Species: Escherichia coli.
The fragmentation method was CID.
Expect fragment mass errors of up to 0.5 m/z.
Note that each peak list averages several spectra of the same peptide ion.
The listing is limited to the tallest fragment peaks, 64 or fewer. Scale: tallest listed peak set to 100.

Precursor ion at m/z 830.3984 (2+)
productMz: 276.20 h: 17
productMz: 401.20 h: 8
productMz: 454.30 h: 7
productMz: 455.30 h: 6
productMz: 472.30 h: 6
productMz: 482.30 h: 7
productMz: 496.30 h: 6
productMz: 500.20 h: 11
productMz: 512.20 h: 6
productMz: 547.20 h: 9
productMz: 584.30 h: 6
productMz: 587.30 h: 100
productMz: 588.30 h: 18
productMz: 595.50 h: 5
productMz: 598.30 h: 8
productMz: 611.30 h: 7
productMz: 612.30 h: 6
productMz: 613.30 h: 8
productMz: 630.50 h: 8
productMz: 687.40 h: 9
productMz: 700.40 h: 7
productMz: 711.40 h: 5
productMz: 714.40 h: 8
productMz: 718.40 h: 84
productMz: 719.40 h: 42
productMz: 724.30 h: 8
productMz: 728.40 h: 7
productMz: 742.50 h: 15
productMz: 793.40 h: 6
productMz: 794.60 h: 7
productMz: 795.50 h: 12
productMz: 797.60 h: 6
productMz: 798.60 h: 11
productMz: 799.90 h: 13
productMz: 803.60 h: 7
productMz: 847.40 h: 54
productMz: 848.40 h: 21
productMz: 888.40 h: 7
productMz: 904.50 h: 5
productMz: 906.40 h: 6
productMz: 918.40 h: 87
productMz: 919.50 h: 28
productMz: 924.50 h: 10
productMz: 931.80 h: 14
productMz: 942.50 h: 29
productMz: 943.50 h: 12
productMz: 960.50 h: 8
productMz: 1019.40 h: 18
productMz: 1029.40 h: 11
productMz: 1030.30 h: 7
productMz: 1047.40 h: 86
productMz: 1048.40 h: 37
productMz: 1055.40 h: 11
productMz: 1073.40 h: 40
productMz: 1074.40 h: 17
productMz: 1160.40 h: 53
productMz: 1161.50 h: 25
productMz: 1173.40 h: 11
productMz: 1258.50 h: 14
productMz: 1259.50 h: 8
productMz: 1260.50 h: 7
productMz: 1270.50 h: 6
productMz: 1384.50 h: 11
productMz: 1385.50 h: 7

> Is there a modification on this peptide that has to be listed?
Negative.

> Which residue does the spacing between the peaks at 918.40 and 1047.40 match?
Between the peaks lies a gap of 129.00, matching glutamate (E), for which the residue mass is 129.04.

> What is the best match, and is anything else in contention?
- LGDDVLEAEMPVDTR	secure

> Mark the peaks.
ion	m/z
y2	276.20
b4	401.20
b5-18	482.30
b5	500.20
y5	587.30
y5 13C	588.30
b6-18	595.50
b6	613.30
y11(2+)	630.50
y6-18	700.40
a7	714.40
y6	718.40
y6 13C	719.40
b7-18	724.30
b7	742.50
b8-18	795.50
y7	847.40
y7 13C	848.40
y8	918.40
y8 13C	919.50
b9-18	924.50
b9	942.50
b9 13C	943.50
y9-18	1029.40
y9-18 13C	1030.30
y9	1047.40
y9 13C	1048.40
b10-18	1055.40
b10	1073.40
b10 13C	1074.40
y10	1160.40
y10 13C	1161.50
b13	1384.50
b13 13C	1385.50

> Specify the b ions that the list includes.
b4, b5, b6, b7, b9, b10 and b13.